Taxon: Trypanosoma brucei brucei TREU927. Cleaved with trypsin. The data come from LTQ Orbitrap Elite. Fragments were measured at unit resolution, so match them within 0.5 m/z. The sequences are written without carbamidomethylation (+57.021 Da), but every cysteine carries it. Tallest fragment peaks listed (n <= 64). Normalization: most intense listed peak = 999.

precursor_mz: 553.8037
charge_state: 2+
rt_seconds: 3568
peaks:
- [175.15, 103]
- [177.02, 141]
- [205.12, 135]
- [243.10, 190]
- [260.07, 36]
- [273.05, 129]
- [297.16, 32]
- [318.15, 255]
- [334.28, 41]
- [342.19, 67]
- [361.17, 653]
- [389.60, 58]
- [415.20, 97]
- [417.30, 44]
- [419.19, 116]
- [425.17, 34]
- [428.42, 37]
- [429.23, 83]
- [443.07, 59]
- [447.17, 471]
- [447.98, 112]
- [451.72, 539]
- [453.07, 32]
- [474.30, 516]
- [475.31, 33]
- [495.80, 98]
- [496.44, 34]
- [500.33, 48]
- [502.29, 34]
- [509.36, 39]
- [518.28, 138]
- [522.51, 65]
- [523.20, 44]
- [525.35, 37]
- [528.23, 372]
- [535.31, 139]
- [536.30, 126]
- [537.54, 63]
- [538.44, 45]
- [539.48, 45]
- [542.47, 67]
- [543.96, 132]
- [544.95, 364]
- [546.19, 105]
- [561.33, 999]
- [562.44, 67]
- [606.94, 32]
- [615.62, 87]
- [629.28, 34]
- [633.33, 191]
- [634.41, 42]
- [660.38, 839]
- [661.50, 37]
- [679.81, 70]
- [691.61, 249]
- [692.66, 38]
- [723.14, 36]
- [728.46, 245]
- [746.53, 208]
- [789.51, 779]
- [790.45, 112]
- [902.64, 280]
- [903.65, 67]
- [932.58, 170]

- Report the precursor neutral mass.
  With 1.00728 as the proton mass, (m/z − 1.00728) × 2 = 1105.593 Da.

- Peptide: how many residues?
  Residue count: 9.

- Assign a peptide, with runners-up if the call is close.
  GFLEVSLWR [0.99]

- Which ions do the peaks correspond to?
  175.15,y1
177.02,a2
205.12,b2
318.15,b3
361.17,y2
429.23,b4-H2O
447.17,b4
447.98,b4 13C
451.72,y7²⁺
474.30,y3
475.31,y3 13C
518.28,a5
525.35,y8²⁺
528.23,b5-H2O
544.95,precursor-H2O²⁺
561.33,y4
562.44,y4 13C
633.33,b6
634.41,b6 13C
660.38,y5
661.50,y5 13C
728.46,b7-H2O
746.53,b7
789.51,y6
790.45,y6 13C
902.64,y7
903.65,y7 13C
932.58,b8

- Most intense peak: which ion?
  Assignment for m/z 561.33: y4, i.e. the last 4 residues (SLWR), charge 1+.

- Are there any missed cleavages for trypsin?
  Count: 0.

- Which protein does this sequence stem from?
  Uncharacterized protein (Tb07.13M20.300, Q57YB5), residues 663 to 671.

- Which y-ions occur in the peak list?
  y1, y2, y3, y4, y5, y6, y7 and y8.